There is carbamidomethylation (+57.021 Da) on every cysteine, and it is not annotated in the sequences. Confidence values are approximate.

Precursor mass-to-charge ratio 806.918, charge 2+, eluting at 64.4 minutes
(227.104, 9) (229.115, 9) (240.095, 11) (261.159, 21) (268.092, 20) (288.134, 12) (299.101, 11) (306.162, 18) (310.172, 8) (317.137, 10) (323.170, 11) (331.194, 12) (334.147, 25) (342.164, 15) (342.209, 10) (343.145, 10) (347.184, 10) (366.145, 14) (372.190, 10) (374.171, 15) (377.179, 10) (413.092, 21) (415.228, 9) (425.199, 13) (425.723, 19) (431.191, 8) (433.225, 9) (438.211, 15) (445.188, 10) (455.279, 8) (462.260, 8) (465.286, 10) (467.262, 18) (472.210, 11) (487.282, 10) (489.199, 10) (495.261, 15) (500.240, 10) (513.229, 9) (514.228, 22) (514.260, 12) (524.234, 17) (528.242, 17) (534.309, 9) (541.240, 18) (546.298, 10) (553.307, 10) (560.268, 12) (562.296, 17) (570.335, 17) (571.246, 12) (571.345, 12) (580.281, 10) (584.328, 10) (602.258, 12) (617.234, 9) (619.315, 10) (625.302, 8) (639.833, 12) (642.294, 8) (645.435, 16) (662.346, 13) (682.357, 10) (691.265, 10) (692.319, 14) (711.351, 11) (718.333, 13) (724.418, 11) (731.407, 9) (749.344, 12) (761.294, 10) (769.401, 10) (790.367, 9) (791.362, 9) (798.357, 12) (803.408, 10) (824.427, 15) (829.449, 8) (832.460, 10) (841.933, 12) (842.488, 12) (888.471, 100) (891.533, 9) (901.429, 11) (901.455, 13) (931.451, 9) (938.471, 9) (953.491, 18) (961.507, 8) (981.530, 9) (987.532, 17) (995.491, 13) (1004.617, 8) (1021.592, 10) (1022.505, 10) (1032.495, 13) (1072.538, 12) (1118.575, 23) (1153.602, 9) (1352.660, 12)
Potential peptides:
1. FLAYMVPSLDELSK	high
PTMs: none
Elemental formula: C75H117N15O22S
Bonds covered: 4 of 13
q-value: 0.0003
Peak labels:
261.159: b2
467.262: a4
495.261: b4
888.471: y8
987.532: y9
1118.575: y10
1352.660: y12

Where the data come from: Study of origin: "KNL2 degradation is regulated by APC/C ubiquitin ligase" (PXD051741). The origin of the sample is Arabidopsis thaliana. The sample: extract: IgG bead affinity purification, in-gel tryptic digest. The digesting enzyme was trypsin. Spectra from maXis.